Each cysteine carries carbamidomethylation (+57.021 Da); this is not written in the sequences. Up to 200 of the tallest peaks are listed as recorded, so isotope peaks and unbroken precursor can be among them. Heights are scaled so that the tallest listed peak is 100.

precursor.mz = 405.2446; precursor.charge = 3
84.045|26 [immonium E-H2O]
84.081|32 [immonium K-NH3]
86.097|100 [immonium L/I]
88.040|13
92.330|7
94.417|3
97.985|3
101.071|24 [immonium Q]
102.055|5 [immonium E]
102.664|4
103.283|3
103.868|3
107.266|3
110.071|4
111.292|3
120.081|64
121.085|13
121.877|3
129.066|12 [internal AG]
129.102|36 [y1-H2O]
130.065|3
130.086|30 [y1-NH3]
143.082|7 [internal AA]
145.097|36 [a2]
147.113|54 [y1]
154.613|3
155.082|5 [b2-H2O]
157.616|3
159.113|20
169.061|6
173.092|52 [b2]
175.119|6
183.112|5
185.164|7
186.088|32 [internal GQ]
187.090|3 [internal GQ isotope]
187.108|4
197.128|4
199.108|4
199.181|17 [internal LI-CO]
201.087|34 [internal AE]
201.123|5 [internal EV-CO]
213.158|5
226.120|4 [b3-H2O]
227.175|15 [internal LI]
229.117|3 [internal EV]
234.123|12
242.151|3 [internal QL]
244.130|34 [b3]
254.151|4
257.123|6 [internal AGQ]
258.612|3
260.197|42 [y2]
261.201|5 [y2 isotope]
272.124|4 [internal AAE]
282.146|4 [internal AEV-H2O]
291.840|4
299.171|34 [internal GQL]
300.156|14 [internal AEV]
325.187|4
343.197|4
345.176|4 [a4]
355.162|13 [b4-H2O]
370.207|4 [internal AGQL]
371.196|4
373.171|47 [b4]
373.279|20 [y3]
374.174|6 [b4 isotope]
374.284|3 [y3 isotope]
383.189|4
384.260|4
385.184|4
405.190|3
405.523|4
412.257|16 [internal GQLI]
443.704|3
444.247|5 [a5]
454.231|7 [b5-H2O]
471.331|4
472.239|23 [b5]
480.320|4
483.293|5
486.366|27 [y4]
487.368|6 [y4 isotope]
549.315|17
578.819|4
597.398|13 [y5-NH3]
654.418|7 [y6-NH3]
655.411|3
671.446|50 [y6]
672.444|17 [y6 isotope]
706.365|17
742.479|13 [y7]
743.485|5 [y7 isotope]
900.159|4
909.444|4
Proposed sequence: TAAEVAGQLIIK
P(correct): 99%
Precursor error: +3.4 ppm
Intensity explained: 76%
Bonds covered: 9 of 11
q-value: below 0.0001
Observed mass: 1212.712 Da
Order not fixed by the main ion series: T1-A2, G7-Q8

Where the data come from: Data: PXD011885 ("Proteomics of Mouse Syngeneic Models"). Derived from Mus musculus. Lysis in 100 mM sodium carbonate; 20,000 g pellet as membrane fraction solubilised in RIPA; FASP digestion with trypsin/LysC; nano-LC C18 EASY-Spray column on Q Exactive, label-free (LFQ). Sample conditions: strain: LLCsr; tumor type: lung cancer; extract: membrane-enriched fraction. Protease: trypsin. Mass spectrometer Q Exactive, fragmentation HCD.